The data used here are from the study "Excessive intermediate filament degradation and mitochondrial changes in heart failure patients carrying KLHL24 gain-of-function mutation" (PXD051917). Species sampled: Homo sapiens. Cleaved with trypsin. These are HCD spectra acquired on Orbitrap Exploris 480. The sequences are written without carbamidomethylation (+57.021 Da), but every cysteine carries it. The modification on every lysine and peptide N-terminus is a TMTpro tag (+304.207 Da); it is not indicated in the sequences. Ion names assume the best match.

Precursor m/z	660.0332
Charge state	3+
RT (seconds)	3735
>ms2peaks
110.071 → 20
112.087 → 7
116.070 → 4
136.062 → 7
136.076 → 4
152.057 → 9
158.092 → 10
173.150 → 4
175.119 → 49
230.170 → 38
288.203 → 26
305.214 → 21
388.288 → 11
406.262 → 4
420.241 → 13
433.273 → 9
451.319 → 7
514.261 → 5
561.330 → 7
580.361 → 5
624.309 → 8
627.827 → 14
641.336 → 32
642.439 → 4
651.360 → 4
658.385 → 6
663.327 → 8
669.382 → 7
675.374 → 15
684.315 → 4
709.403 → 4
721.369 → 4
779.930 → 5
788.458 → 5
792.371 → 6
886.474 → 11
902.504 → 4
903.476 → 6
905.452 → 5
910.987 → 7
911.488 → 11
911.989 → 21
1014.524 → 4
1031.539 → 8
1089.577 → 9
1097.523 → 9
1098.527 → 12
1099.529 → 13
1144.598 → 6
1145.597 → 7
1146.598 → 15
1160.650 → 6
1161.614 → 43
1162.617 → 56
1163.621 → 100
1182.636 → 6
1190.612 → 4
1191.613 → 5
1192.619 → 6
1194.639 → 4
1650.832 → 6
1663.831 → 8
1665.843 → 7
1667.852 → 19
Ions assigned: 112.09 -> imm R-NH3 | 158.09 -> y1-NH3 | 175.12 -> y1 | 305.21 -> cleaved tag | 420.24 -> b1 | 624.31 -> y6-NH3 | 641.34 -> y6 | 658.39 -> y9++ | 663.33 -> b3 | 669.38 -> b6++ | 779.93 -> y11++ | 792.37 -> b4 | 905.45 -> b5
Plausible peptides: {"DQDELKPGPTNR": "confident"}
Chemical formula: C72[13C]14H142N20[15N]4O28
Calculated monoisotopic mass: 1977.0776 Da
Error: +0.1 ppm
Matched intensity: 22%
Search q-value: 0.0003
Species: Homo sapiens
Stretches of unproven order: Q2-D3, P7-N11
Probably mixed in: QGANINEIR (2+), giving 288.20 -> y2 | 561.33 -> b3 | 675.37 -> b4 | 788.46 -> b5 | 886.47 -> y8 | 902.50 -> b6 | 1031.54 -> b7